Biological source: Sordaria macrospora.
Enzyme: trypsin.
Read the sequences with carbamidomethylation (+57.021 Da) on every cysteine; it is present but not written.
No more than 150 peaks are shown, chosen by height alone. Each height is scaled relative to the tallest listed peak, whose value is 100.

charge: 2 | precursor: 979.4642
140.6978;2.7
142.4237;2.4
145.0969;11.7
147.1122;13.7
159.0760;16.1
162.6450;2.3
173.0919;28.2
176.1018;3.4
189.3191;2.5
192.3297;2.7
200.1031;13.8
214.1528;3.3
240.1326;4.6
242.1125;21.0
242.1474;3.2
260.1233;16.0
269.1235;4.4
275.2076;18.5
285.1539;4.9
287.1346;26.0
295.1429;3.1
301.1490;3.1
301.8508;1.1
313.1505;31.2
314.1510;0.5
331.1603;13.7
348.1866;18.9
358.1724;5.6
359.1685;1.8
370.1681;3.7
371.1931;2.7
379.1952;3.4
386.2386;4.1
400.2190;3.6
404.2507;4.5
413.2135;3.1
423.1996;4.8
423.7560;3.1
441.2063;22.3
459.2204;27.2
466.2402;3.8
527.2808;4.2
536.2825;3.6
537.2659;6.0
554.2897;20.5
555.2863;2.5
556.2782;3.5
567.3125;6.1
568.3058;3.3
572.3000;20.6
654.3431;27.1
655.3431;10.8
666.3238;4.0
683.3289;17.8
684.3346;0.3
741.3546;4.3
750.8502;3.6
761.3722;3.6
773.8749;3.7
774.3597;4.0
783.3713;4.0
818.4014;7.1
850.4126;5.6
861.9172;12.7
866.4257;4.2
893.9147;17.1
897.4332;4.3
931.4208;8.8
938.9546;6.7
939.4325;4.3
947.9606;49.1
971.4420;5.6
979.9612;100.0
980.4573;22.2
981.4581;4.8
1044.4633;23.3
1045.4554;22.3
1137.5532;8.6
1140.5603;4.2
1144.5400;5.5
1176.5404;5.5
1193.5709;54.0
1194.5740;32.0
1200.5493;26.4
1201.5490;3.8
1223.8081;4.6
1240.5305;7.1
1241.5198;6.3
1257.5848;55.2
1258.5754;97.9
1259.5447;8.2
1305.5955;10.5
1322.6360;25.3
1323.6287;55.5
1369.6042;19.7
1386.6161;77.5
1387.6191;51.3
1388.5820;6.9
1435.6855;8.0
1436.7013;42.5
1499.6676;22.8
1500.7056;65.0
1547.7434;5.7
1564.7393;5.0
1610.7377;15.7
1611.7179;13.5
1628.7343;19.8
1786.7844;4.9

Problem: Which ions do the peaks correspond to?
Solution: 147.1122 y1 +K; 275.2076 y2 +K; 404.2507 y3 +E; 567.3125 y4 +Y; 654.3431 y5 +S; 1044.4633 y8 +NM[+15.9949]E; 1200.5493 y10 +GV; 1257.5848 y11 +G; 1386.6161 y12 +E; 173.0919 b2 +TA; 260.1233 b3 +S; 331.1603 b4 +A; 459.2204 b5 +Q; 572.3000 b6 +L; 386.2386 y3-H2O; 866.4257 y7-CH4SO; 1193.5709 y11-CH4SO; 741.3546 y13-H2O²⁺; 1610.7377 y14-NH3; 242.1125 b3-H2O; 313.1505 b4-H2O; 441.2063 b5-H2O; 554.2897 b6-H2O; 683.3289 b7-H2O; 897.4332 b10-NH3; 145.0969 a2; 159.0760 internal AS; 200.1031 internal AQ; 214.1528 internal QL-CO; 242.1474 internal QL; 269.1235 internal SAQ-H2O; 287.1346 internal SAQ; 358.1724 internal ASAQ; 371.1931 internal QLE; 400.2190 internal SAQL; 314.1510 b4-H2O M+1; 655.3431 y5 M+1; 684.3346 b7-H2O M+1; 1194.5740 y11-CH4SO M+1; 1201.5490 y10 M+1; 1387.6191 y12 M+1

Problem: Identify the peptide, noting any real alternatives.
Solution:
  TASAQLEGGVNM[+15.9949]ESYEKK - high, 99%

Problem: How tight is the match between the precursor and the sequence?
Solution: The calculated m/z comes out at 979.4622, for an error of +2.0 ppm.

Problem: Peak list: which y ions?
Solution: y1, y2, y3, y4, y5, y8, y10, y11 and y12.

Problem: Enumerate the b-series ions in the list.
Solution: b2, b3, b4, b5 and b6.

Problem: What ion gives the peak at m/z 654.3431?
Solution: Assignment for m/z 654.3431: y5, i.e. the last 5 residues (SYEKK), charge 1+.